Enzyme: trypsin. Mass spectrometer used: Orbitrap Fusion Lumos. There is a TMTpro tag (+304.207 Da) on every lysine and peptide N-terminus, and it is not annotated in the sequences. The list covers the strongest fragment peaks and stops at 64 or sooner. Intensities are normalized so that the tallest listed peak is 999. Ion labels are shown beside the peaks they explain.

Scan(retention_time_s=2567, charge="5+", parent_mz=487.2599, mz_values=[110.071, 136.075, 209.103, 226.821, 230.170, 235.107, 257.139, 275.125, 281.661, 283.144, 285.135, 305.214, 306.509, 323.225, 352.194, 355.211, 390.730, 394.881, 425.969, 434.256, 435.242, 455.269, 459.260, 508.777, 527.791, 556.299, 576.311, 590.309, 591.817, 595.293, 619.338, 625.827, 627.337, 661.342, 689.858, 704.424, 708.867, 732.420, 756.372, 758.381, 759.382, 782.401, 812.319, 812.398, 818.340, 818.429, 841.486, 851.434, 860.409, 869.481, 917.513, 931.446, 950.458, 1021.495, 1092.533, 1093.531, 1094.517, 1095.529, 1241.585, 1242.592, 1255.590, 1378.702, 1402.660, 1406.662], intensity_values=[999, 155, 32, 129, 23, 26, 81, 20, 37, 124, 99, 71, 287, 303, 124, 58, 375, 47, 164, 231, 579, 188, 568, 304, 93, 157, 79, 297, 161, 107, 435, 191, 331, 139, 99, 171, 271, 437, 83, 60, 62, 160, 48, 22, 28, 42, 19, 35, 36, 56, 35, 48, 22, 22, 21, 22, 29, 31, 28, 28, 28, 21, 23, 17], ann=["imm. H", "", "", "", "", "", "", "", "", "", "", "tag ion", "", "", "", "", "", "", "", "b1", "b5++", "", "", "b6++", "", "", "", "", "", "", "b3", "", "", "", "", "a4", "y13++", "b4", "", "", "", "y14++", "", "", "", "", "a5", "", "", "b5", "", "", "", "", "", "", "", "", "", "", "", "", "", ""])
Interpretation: EQGLHFIQPGRFVLPGDM(+15.99)A
Match probability: 35%
Close rivals: EQGLHFIQPGRFVLP(+15.99)GDMA - 25%; EQGLHFIQP(+15.99)GRFVLPGDMA - 20%; something unlisted - 20%
The site of the modification is ambiguous.